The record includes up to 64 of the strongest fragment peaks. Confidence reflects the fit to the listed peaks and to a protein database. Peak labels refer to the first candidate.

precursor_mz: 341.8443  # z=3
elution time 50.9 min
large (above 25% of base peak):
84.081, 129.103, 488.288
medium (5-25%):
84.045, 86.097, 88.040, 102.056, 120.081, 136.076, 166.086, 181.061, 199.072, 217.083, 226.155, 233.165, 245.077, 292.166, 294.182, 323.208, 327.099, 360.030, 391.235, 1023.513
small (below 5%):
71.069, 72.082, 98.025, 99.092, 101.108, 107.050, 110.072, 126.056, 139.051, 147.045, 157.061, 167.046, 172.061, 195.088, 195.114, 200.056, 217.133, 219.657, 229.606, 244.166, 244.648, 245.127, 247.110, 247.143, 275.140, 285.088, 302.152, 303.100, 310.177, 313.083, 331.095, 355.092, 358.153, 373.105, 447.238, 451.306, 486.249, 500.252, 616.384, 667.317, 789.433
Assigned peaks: 166.09 = y1 +F, 294.18 = y2 +K, 391.24 = y3 +P, 488.29 = y4 +P, 244.65 = y4++, 616.38 = y5 +K, 245.08 = b2 +DE, 88.04 = a1, 217.08 = a2, 1023.51 = prec, 323.21 = internal KPP, 451.31 = internal KPPK, 84.05 = imm E-H2O, 84.08 = imm K-NH3, 101.11 = imm K, 102.06 = imm E, 120.08 = imm F, 136.08 = imm Y
Leading candidate: DEYKPPKF
Assignment confidence: 99%
Other candidates: none
Elemental formula: C49H70N10O14
Calculated monoisotopic mass: 1022.5073 Da
Mass error: +3.7 ppm
Bonds covered: 6 of 7
Protein match: Zinc transporter 7 (SLC30A7, Q8NEW0)
Location: 9-16

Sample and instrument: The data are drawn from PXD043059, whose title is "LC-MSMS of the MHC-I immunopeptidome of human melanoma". Derived from Homo sapiens. Sample conditions: extract: MHC class I immunoprecipitated peptides. No protease was used to prepare these peptides. Spectrometer: orbitrap.